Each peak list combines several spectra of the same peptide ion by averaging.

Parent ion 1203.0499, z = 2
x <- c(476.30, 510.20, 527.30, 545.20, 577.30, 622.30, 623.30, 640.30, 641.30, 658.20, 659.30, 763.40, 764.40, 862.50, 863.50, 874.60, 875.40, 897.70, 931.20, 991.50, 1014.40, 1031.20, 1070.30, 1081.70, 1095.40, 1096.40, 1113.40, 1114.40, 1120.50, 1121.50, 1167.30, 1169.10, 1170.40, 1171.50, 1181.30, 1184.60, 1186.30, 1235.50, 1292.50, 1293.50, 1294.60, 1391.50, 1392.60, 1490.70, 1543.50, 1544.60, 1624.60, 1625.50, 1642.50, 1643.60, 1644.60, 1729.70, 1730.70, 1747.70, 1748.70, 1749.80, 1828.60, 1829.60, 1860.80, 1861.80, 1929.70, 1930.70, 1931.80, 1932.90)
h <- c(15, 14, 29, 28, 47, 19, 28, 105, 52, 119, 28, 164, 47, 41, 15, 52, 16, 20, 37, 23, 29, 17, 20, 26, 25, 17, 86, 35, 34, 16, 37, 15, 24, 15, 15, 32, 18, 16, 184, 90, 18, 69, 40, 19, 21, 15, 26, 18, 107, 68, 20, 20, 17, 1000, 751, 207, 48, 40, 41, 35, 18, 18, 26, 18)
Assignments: 577.30 y5, 763.40 y6 +W, 862.50 y7 +V, 991.50 y8 +E, 1120.50 y9 +E, 1292.50 y11 +GD, 1391.50 y12 +V, 1747.70 y15 +PC[+57.0215]V, 874.60 y15^2+, 1860.80 y16 +I, 931.20 y16^2+, 1931.80 y17 +A, 1081.70 y19^2+ +TE, 545.20 b5, 658.20 b6 +I, 1014.40 b9 +PC[+57.0215]V, 1113.40 b10 +V, 1170.40 b11 +G, 1543.50 b14 +DEE, 1642.50 b15 +V, 1828.60 b16 +W, 1729.70 y15-H2O, 527.30 b5-H2O, 640.30 b6-H2O, 1095.40 b10-H2O, 1624.60 b15-H2O, 659.30 b6 isotope, 764.40 y6 isotope, 863.50 y7 isotope, 1114.40 b10 isotope, 1121.50 y9 isotope, 1171.50 b11 isotope, 1293.50 y11 isotope, 1392.60 y12 isotope, 1544.60 b14 isotope, 1643.60 b15 isotope, 1748.70 y15 isotope, 1829.60 b16 isotope, 1861.80 y16 isotope, 1932.90 y17 isotope
Top candidate: DQTEAIPC[+57.0215]VVGDEEVWTSDVR
Probability: 0.99
Mods: carbamidomethylation on C8; Calculated monoisotopic mass: 2404.0853 Da; Species: Rattus norvegicus

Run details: Species: Rattus norvegicus. Frag. method: CID. Low-resolution MS/MS; allow 0.5 m/z on fragment masses.